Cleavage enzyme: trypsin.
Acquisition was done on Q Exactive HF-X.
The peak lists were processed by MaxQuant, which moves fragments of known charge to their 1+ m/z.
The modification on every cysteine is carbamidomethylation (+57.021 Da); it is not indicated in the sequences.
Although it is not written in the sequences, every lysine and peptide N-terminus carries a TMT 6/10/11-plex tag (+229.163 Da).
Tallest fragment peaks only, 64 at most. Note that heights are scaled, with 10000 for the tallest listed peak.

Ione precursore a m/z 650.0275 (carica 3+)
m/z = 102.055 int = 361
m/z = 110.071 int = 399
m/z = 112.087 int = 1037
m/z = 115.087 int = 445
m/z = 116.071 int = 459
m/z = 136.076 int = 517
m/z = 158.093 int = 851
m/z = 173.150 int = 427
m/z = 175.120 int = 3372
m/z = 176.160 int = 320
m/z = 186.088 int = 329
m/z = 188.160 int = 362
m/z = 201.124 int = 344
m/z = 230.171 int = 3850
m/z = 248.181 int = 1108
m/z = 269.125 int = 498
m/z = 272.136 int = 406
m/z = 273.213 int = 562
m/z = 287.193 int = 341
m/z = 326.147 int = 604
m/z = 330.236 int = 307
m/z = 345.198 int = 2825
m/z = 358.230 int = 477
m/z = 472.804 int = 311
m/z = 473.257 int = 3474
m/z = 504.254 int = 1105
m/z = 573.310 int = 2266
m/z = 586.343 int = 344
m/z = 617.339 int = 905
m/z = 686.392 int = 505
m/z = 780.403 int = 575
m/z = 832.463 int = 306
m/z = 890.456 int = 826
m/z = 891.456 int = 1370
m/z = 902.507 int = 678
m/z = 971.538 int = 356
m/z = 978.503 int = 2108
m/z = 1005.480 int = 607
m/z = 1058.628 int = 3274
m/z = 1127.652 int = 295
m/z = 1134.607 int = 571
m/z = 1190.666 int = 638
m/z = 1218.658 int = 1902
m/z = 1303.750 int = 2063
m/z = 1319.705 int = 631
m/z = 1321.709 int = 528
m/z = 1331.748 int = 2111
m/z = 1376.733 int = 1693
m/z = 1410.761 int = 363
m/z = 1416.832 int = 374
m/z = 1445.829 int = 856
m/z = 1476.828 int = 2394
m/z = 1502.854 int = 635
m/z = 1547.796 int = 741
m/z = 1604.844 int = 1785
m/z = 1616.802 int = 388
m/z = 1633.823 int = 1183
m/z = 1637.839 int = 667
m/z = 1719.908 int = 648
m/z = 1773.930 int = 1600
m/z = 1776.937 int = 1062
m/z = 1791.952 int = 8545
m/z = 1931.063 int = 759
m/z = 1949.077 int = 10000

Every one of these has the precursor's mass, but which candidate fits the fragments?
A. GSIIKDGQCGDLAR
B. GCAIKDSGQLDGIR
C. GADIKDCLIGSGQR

GADIKDCLIGSGQR, candidate C.

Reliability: 99%
Peak annotations:
ion	m/z
immonium R-NH3	112.087
y1-NH3+	158.093
y1+	175.120
cleaved tag	230.171
b1+	287.193
a2+	330.236
b2+	358.230
b3+	473.257
y5+	504.254
b4+	586.343
y6+	617.339
y8+	890.456
y9+	1005.480
b6+	1058.628
a7+	1190.666
b7+	1218.658
a8+	1303.750
b8+	1331.748